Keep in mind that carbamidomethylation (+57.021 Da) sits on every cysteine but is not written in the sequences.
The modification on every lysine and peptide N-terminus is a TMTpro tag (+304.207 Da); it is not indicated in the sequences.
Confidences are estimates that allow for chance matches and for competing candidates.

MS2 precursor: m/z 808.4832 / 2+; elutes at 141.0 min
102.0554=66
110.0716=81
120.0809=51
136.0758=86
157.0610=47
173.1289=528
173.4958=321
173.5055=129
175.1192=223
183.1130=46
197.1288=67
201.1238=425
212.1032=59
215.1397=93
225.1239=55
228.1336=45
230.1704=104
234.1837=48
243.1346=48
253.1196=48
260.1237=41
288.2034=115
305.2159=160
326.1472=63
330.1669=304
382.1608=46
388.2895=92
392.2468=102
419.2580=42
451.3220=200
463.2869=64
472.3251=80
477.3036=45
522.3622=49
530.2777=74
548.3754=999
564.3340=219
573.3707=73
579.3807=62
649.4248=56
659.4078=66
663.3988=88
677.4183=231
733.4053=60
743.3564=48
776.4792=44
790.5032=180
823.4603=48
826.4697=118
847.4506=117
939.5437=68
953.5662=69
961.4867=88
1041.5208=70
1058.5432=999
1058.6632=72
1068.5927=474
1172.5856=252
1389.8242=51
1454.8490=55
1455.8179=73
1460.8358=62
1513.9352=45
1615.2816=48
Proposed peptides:
* SATIIYDPK 0.99
Modified residues: only the fixed ones
Monoisotopic mass: 1614.9478 Da
Precursor error: +2.5 ppm
Share of listed intensity explained: 36%
Bonds covered: 8 of 8
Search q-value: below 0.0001
Measured neutral mass: 1614.952 Da
Order not shown by the fragments: none
Marked peaks: 451.3220: y1, 548.3754: y2, 663.3988: y3, 826.4697: y4, 939.5437: y5, 392.2468: b1, 463.2869: b2, 564.3340: b3, 677.4183: b4, 790.5032: b5, 953.5662: b6, 1068.5927: b7, 659.4078: b4-H2O, 649.4248: a4, 136.0758: imm Y, 305.2159: intact tag

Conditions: The specimen is from Mus musculus. Proteolysis: trypsin. The peptide ions were fragmented by HCD; the mass spectrometer was Orbitrap Fusion.